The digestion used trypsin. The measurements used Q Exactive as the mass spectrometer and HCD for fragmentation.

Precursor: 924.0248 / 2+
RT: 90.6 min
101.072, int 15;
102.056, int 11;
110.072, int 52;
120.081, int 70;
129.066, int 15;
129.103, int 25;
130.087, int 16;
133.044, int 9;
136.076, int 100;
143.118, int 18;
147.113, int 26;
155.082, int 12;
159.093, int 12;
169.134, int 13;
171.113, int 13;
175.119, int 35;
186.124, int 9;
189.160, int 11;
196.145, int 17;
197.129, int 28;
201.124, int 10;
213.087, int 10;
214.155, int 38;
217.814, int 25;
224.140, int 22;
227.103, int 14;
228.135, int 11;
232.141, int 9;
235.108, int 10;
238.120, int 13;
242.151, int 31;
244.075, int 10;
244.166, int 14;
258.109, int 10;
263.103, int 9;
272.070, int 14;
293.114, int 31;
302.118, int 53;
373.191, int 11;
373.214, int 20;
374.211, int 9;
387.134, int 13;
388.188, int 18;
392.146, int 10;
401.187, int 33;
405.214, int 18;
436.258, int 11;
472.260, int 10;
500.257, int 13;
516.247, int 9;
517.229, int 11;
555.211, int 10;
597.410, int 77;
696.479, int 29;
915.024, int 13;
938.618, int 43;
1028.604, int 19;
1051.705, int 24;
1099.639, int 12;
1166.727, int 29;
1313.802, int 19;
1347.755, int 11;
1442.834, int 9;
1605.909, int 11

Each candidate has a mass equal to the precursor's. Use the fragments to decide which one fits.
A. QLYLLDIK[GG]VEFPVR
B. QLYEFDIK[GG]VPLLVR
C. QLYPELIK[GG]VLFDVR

Chosen: B (QLYEFDIK[GG]VPLLVR). Compare the matched b and y ions: 5 for A, 11 for B and 5 for C.

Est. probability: 99%
Annotation: 101.072 a(1), 102.056 imm(E), 120.081 imm(F), 136.076 imm(Y), 169.134 int. VP-CO, 175.119 y(1), 197.129 int. VP, 214.155 a(2), 224.140 b(2)-H2O, 235.108 int. FD-CO, 242.151 b(2), 263.103 int. FD, 293.114 int. YE, 388.188 b(3)-NH3, 392.146 int. EFD, 405.214 b(3), 516.247 b(4)-H2O, 517.229 b(4)-NH3, 555.211 int. YEFD, 597.410 y(5), 696.479 y(6), 915.024 prec-H2O²⁺, 938.618 y(7), 1051.705 y(8), 1166.727 y(9), 1313.802 y(10), 1442.834 y(11), 1605.909 y(12)